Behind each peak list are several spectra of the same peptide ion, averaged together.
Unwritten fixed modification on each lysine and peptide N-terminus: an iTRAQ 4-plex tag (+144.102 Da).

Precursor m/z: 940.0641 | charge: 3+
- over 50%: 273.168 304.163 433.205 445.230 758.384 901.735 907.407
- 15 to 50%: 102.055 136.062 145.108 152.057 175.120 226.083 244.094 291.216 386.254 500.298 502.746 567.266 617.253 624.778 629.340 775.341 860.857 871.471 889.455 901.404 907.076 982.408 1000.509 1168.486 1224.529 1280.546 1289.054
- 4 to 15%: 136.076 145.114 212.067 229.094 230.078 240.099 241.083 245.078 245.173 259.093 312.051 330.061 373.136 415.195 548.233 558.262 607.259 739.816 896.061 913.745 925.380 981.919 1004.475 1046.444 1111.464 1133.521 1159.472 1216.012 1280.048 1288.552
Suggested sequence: QINEELENENDDEDKS(+79.97)DEER
Est. probability: 0.99
Theoretical neutral mass: 2817.1705 Da
Order not shown by the fragments: N8-S16
Peak assignments: 175.120 (y1+), 304.163 (y2+), 433.205 (y3+), 548.233 (y4+), 273.168 (b1+), 386.254 (b2+), 500.298 (b3+), 629.340 (b4+), 758.384 (b5+), 871.471 (b6+), 1000.509 (b7+), 415.195 (y3-H2O+), 617.253 (y5-H3PO4+), 889.455 (y6-H3PO4+), 445.230 (y6-H3PO4++), 1004.475 (y7-H3PO4+), 502.746 (y7-H3PO4++), 1133.521 (y8-H3PO4+), 567.266 (y8-H3PO4++), 624.778 (y9-H3PO4++), 860.857 (y13-H3PO4++), 925.380 (y14-H3PO4++), 981.919 (y15-H3PO4++), 1046.444 (y16-H3PO4++), 1224.529 (y19-H3PO4++), 245.173 (a1+), 907.407 (precursor-H3PO4+++), 226.083 (NE-H2O internal), 230.078 (ND internal), 241.083 (EE-H2O internal), 244.094 (NE internal), 245.078 (DE internal), 259.093 (EE internal), 373.136 (NEE internal), 102.055 (imm(E)), 145.108 (tag ion), 982.408 (y15-H3PO4++ M+1)

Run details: The material is from Plasmodium falciparum. Fragmentation = HCD.